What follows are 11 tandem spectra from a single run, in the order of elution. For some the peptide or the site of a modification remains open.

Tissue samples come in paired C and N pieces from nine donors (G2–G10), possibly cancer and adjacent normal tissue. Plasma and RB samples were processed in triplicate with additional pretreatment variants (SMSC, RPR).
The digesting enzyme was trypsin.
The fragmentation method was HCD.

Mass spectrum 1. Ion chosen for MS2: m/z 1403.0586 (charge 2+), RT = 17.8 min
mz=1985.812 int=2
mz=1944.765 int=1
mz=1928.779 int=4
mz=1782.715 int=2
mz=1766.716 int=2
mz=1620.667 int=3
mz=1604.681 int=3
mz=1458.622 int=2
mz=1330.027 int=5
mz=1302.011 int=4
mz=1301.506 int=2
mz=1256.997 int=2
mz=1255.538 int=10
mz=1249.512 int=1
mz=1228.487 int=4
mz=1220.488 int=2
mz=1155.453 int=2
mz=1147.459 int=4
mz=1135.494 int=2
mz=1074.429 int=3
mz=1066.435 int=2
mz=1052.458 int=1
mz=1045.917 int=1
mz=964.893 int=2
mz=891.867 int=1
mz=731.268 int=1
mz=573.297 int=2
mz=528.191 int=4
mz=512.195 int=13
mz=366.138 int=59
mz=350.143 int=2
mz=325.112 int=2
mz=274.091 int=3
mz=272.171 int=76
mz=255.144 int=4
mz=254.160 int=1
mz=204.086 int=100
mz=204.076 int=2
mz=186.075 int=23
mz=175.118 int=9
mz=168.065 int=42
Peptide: SYNDSVDPR plus an N-glycan near 1753 Da; its composition is open
Estimated confidence: high, 90%
Peak assignments:
mz,ion
204.086,oxonium HexNAc
272.171,y2
366.138,oxonium HexHexNAc
168.065,oxonium HexNAc-2H2O
186.075,oxonium HexNAc-H2O
512.195,oxonium HexHexNAcFuc
1255.538,Y1
175.118,y1
528.191,oxonium Hex2HexNAc
255.144,y2-NH3
1620.667,Y3
1604.681,Y2+Fuc
1782.715,Y4
573.297,y5
1458.622,Y2
1944.765,Y5
1052.458,Y0
254.160,y2-H2O
891.867,Y4²⁺

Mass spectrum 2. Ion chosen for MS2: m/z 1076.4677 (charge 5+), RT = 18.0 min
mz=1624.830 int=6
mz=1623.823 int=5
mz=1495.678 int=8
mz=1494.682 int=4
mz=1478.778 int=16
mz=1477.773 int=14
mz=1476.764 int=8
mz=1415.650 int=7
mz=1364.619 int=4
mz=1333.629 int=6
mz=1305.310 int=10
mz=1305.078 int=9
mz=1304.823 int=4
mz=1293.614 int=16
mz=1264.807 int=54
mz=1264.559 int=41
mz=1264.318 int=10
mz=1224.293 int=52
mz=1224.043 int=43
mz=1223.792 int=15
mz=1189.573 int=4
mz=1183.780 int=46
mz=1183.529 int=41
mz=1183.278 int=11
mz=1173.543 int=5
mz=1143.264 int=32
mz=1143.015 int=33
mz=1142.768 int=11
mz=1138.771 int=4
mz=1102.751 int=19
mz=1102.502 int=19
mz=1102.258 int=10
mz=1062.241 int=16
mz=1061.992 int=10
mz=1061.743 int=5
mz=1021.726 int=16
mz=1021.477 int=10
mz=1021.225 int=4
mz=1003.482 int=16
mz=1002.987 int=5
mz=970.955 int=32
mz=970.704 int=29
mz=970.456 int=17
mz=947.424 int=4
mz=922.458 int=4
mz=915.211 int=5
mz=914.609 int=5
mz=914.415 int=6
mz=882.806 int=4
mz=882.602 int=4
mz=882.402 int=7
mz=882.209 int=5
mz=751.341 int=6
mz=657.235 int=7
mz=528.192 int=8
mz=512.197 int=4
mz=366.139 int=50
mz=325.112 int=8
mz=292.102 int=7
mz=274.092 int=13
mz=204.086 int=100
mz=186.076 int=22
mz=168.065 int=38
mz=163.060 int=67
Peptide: unknown

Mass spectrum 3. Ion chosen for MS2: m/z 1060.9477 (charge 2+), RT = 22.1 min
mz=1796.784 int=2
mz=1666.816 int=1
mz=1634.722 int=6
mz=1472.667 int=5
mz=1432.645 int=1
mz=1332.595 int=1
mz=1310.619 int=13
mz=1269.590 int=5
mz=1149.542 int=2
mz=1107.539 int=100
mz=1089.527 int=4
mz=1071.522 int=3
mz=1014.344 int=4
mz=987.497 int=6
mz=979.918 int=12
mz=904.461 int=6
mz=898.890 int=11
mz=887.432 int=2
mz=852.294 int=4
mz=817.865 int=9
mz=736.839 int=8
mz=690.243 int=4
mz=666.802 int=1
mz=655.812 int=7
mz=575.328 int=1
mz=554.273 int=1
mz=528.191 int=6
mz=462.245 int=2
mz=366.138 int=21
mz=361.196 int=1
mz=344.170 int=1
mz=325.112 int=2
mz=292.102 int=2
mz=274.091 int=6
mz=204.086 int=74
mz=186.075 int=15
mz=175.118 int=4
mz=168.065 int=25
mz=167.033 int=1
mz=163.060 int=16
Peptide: GASNLTWR with an N-glycan of about 1216 Da, composition not settled
Estimated confidence: high, 90%
Peak assignments:
mz,ion
1107.539,Y1
204.086,oxonium HexNAc
168.065,oxonium HexNAc-2H2O
366.138,oxonium HexHexNAc
186.075,oxonium HexNAc-H2O
1310.619,Y2
898.890,Y5²⁺
817.865,Y4²⁺
736.839,Y3²⁺
655.812,Y2²⁺
1634.722,Y4
528.191,oxonium Hex2HexNAc
904.461,Y0
1472.667,Y3
175.118,y1
1796.784,Y5
462.245,y3
361.196,y2
344.170,y2-NH3
554.273,Y1²⁺
575.328,y4

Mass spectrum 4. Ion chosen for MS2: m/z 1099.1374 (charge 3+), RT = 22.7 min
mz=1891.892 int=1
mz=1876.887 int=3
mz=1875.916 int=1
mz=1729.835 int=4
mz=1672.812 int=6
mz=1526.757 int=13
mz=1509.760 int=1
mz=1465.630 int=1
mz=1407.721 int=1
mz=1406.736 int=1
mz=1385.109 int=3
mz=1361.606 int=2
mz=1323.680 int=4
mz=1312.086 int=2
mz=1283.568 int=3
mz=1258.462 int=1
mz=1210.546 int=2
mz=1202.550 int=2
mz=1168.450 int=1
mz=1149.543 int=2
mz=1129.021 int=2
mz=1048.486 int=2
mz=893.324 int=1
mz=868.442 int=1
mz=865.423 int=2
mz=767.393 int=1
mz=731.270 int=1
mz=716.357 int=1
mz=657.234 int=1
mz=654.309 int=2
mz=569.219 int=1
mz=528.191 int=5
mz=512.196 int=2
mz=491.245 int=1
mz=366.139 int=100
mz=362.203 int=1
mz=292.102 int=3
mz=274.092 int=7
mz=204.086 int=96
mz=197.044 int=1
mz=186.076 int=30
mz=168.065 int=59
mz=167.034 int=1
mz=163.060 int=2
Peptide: IVNETLYENTK with an N-glycan of about 1972 Da, composition not settled
Estimated confidence: high, 90%
Peak assignments:
mz,ion
366.139,oxonium HexHexNAc
204.086,oxonium HexNAc
168.065,oxonium HexNAc-2H2O
186.076,oxonium HexNAc-H2O
1526.757,Y1
1672.812,Y1+Fuc
528.191,oxonium Hex2HexNAc
1323.680,Y0
1729.835,Y2
654.309,y5
512.196,oxonium HexHexNAcFuc
865.423,Y2²⁺
491.245,y4
767.393,y6
868.442,y7
362.203,y3
1891.892,Y3

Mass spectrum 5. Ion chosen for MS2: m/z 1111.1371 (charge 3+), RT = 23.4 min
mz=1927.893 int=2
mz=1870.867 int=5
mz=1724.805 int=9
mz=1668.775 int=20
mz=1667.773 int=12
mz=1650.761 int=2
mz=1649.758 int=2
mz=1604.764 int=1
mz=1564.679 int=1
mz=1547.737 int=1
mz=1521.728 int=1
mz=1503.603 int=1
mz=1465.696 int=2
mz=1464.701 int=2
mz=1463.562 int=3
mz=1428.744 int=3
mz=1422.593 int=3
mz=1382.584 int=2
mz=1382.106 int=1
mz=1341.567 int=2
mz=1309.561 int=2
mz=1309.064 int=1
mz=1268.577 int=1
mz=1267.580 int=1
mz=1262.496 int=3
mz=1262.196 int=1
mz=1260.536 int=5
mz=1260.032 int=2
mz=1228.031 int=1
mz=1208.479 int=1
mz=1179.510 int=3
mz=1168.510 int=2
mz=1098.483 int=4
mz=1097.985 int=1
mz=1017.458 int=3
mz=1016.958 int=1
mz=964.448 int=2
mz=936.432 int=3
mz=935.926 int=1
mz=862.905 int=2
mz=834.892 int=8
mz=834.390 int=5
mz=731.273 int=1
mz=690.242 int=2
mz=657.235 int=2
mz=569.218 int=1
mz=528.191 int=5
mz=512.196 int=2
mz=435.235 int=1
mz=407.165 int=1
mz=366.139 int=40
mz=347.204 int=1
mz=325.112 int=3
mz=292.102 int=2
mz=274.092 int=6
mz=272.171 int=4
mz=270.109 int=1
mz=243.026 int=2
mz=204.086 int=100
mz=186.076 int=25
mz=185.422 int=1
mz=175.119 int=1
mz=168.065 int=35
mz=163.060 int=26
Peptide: EASIVGENETYPR with an N-glycan of about 1867 Da, composition not settled
Estimated confidence: high, 90%
Peak assignments:
mz,ion
204.086,oxonium HexNAc
366.139,oxonium HexHexNAc
168.065,oxonium HexNAc-2H2O
186.076,oxonium HexNAc-H2O
1668.775,Y1 iso1
1667.773,Y1
834.892,Y1²⁺ iso1
1870.867,Y2
528.191,oxonium Hex2HexNAc
834.390,Y1²⁺
272.171,y2
1017.458,Y3²⁺ iso1
1465.696,Y0 iso1
1464.701,Y0
1016.958,Y3²⁺
175.119,y1
935.926,Y2²⁺
1097.985,Y4²⁺
435.235,y3
270.109,b3-H2O

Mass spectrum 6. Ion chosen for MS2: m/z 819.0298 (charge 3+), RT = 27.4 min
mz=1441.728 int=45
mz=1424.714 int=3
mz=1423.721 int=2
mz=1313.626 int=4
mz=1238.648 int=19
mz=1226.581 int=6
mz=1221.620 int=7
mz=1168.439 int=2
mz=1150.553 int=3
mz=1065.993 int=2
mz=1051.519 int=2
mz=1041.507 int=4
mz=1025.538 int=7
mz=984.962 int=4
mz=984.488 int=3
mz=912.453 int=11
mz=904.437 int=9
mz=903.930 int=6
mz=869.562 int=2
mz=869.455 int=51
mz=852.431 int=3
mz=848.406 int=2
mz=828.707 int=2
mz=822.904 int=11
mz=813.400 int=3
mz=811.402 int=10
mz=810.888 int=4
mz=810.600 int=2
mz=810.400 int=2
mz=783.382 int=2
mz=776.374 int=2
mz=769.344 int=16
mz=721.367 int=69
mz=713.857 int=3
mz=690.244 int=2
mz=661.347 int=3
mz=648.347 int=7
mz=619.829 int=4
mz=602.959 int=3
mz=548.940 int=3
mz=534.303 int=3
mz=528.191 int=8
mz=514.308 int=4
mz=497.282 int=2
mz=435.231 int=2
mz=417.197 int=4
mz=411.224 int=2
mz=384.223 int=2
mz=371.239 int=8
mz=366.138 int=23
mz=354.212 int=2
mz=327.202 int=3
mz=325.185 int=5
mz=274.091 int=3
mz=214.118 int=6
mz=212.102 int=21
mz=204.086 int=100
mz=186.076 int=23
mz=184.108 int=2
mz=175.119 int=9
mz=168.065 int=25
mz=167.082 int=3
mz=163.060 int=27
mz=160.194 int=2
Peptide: VN[+1216.4229]ITYNYPVR
Estimated confidence: high, 90%
Molecular formula: C103H163N17O51
Calculated mass: 2454.0684 Da
Peak assignments:
mz,ion
204.086,oxonium HexNAc
721.367,Y1²⁺
1441.728,Y1
168.065,oxonium HexNAc-2H2O
366.138,oxonium HexHexNAc
186.076,oxonium HexNAc-H2O
1238.648,Y0
822.904,Y2²⁺
912.453,y7
811.402,y6
175.119,y1
904.437,Y3²⁺ iso1
371.239,y3
528.191,oxonium Hex2HexNAc
1025.538,y8
648.347,y5
903.930,Y3²⁺
214.118,b2
984.962,Y4²⁺
619.829,Y0²⁺
548.940,Y2³⁺
602.959,Y3³⁺
327.202,b3
534.303,y4
1065.993,Y5²⁺
411.224,b4-NH3
354.212,y3-NH3

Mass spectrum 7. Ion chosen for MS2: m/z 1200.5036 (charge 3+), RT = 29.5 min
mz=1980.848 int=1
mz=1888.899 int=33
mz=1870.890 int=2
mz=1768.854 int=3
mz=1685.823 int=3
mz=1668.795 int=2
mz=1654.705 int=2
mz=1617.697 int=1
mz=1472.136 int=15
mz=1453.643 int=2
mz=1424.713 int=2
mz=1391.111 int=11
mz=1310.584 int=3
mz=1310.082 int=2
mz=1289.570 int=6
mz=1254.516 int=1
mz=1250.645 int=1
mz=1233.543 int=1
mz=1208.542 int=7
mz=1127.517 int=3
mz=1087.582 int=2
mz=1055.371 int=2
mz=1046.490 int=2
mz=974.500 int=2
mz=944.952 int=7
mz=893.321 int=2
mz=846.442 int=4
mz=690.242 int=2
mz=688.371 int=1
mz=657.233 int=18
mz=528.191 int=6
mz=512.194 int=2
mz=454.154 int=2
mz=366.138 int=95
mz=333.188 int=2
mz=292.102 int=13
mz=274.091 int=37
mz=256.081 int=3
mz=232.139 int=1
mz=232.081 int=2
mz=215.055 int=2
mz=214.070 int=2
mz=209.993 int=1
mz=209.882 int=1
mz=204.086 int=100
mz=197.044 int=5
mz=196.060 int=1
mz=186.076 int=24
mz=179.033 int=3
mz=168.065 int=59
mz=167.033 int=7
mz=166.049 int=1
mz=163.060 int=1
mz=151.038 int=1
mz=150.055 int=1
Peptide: FNSSYLQGTNQITGR plus an N-glycan near 1914 Da; its composition is open
Estimated confidence: high, 90%
Peak assignments:
mz,ion
204.086,oxonium HexNAc
366.138,oxonium HexHexNAc
168.065,oxonium HexNAc-2H2O
274.091,oxonium NeuAc-H2O
1888.899,Y1
186.076,oxonium HexNAc-H2O
657.233,oxonium HexHexNAcNeuAc
292.102,oxonium NeuAc
1208.542,Y4²⁺
944.952,Y1²⁺
528.191,oxonium Hex2HexNAc
1289.570,Y5²⁺
846.442,y8
1127.517,Y3²⁺
1685.823,Y0
1046.490,Y2²⁺
974.500,y9
333.188,y3
1087.582,y10
1424.713,y13
232.139,y2
1250.645,y11
688.371,y6

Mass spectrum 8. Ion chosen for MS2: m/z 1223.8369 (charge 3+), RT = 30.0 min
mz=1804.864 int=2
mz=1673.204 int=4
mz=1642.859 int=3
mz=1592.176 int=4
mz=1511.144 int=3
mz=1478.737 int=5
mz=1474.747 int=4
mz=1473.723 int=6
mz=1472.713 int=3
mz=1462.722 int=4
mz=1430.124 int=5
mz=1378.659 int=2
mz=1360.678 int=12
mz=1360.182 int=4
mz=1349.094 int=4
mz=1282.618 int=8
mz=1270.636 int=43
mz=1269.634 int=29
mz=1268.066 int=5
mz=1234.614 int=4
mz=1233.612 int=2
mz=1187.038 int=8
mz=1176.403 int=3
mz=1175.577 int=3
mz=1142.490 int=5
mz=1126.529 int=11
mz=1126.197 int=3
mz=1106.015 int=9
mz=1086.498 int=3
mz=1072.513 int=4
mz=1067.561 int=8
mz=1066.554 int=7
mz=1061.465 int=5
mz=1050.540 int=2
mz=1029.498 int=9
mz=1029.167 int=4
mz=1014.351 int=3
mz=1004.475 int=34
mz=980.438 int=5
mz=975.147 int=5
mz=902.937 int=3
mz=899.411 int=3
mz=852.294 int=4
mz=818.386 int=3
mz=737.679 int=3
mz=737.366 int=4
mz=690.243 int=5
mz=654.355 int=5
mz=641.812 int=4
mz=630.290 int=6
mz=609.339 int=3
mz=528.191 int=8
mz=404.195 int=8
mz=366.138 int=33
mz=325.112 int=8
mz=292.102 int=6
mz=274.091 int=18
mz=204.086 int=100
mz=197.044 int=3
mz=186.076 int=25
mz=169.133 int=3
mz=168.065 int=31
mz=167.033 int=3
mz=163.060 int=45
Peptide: ANFTTGYHLGIPEPC[+57.0215]K, glycosylated (about 1865 Da of glycan, composition uncertain)
Estimated confidence: high, 90%
Peak assignments:
mz,ion
204.086,oxonium HexNAc
1270.636,y11
1004.475,Y1²⁺
366.138,oxonium HexHexNAc
168.065,oxonium HexNAc-2H2O
186.076,oxonium HexNAc-H2O
1106.015,Y2²⁺
404.195,y3
528.191,oxonium Hex2HexNAc
1187.038,Y3²⁺
630.290,y5
1268.066,Y4²⁺
1349.094,Y5²⁺
902.937,Y0²⁺
1472.713,y13
1175.577,b11
737.679,Y2³⁺
1804.864,Y0
1050.540,y9

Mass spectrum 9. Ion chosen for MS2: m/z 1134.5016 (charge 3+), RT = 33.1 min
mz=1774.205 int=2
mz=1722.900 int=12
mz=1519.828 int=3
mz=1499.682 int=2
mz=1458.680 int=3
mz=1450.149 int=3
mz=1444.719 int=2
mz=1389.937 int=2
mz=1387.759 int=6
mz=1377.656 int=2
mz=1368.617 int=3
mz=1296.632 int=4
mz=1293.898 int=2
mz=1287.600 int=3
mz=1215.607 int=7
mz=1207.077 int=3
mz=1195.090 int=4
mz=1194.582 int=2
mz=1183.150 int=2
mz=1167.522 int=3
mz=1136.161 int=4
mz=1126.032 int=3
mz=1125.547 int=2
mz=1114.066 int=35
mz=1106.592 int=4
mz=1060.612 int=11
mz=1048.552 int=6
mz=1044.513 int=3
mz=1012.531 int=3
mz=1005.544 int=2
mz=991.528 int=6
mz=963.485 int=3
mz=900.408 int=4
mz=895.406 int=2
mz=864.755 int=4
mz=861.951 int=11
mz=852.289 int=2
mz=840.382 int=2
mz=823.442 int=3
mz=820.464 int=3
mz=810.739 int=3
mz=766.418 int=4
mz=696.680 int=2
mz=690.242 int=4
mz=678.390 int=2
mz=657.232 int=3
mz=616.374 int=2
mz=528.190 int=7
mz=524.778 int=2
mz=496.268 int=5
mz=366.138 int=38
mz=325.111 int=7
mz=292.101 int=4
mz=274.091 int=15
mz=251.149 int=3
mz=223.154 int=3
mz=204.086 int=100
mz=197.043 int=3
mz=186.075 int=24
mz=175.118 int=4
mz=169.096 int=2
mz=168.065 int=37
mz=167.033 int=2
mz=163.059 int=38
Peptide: SINVTGQGFSLIQR plus an N-glycan near 1882 Da; its composition is open
Estimated confidence: high, 90%
Peak assignments:
mz,ion
204.086,oxonium HexNAc
366.138,oxonium HexHexNAc
168.065,oxonium HexNAc-2H2O
186.075,oxonium HexNAc-H2O
274.091,oxonium NeuAc-H2O
1722.900,Y1
861.951,Y1²⁺
528.190,oxonium Hex2HexNAc
1106.592,y10
292.101,oxonium NeuAc
175.118,y1
1044.513,Y3²⁺
1519.828,Y0
657.232,oxonium HexHexNAcNeuAc
963.485,Y2²⁺
820.464,y7
1005.544,y9
1125.547,Y4²⁺
696.680,Y3³⁺
616.374,y5

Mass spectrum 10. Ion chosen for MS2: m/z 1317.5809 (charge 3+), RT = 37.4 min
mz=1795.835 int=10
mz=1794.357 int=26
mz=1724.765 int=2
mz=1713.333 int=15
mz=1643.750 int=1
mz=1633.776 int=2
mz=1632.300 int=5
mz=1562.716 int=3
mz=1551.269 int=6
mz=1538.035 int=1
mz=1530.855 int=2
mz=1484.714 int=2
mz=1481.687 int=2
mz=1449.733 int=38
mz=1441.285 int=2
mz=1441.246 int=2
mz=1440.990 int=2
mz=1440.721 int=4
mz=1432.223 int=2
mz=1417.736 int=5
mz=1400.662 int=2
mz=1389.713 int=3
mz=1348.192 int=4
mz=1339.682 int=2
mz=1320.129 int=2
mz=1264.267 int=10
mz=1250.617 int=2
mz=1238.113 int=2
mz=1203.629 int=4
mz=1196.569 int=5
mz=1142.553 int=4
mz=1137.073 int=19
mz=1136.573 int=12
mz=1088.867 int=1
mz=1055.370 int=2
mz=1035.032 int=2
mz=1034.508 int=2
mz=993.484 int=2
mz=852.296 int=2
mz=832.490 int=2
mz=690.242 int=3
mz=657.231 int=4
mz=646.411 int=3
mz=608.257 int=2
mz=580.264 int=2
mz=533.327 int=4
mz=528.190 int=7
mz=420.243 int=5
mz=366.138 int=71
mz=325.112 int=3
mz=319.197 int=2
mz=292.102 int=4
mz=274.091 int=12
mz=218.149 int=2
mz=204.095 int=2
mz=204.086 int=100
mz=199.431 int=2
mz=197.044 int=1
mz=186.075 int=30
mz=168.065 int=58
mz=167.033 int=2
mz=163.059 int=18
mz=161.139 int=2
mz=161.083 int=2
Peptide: unknown

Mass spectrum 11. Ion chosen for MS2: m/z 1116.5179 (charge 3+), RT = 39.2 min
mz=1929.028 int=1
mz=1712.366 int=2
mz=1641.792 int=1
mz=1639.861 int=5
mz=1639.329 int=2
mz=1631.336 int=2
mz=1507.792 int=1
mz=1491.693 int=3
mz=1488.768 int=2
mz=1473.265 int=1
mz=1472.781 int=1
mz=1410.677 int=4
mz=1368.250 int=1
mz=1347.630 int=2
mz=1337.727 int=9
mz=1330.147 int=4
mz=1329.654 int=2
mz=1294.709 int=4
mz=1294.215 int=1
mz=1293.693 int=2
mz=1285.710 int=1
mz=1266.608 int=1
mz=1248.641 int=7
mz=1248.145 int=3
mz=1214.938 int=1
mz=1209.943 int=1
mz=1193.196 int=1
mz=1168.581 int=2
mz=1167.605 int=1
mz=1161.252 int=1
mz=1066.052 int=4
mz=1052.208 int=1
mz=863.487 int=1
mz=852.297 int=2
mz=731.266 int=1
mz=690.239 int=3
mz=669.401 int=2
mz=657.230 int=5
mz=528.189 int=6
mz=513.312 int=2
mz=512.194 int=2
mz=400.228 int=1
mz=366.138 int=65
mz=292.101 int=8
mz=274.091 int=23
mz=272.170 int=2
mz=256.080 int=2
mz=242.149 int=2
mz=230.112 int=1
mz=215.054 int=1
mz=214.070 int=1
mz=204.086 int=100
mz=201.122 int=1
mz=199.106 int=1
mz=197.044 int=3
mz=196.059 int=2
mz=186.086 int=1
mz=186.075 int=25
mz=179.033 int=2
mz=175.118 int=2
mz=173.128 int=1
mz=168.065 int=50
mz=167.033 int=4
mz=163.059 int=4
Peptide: LNYSLPTGQWVGVQLPR, glycosylated (about 1420 Da of glycan, composition uncertain)
Estimated confidence: high, 90%
Peak assignments:
mz,ion
204.086,oxonium HexNAc
366.138,oxonium HexHexNAc
168.065,oxonium HexNAc-2H2O
186.075,oxonium HexNAc-H2O
1337.727,y12
528.189,oxonium Hex2HexNAc
1066.052,Y1²⁺
1330.147,Y4²⁺ iso1
1410.677,Y5²⁺
175.118,y1
272.170,y2
513.312,y4
669.401,y6
1329.654,Y4²⁺
242.149,internal QL
199.106,internal PT
173.128,internal SL-CO
1167.605,Y2²⁺
201.122,internal SL
186.086,internal GQ